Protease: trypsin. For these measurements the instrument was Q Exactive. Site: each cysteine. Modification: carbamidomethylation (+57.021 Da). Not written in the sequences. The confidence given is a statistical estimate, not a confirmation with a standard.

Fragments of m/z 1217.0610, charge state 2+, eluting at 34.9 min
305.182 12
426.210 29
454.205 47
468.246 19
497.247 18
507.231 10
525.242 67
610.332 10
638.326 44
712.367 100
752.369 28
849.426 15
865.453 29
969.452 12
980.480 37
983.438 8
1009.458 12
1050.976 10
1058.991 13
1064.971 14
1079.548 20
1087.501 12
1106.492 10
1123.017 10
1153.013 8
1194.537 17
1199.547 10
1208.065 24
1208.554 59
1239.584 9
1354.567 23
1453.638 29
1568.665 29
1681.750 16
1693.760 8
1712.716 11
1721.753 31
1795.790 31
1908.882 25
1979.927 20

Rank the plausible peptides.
{"STAGHALNLDVCGQCHPFYTGK": 0.99}

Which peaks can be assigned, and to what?
712.37: y6
525.24: b6
1208.55: precursor-NH3 2+
454.21: b5
638.33: b7
980.48: b10
1721.75: b16
1795.79: y15
865.45: b9
1453.64: y12
1568.67: y13
426.21: a5
752.37: b8
1908.88: y16
1354.57: y11
1979.93: y17
1079.55: b11
468.25: y4
497.25: a6
1194.54: y10
1681.75: y14
849.43: y7
1064.97: b19 2+
1058.99: y18 2+
305.18: y3
1009.46: y8
1087.50: y19 2+
610.33: a7
1106.49: b20-H2O 2+
507.23: b6-H2O
1123.02: y20 2+
1239.58: b12
1693.76: a16
983.44: b18 2+

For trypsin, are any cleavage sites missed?
No site was missed.

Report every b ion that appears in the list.
b5, b6, b7, b8, b9, b10, b11, b12, b16, b18 and b19.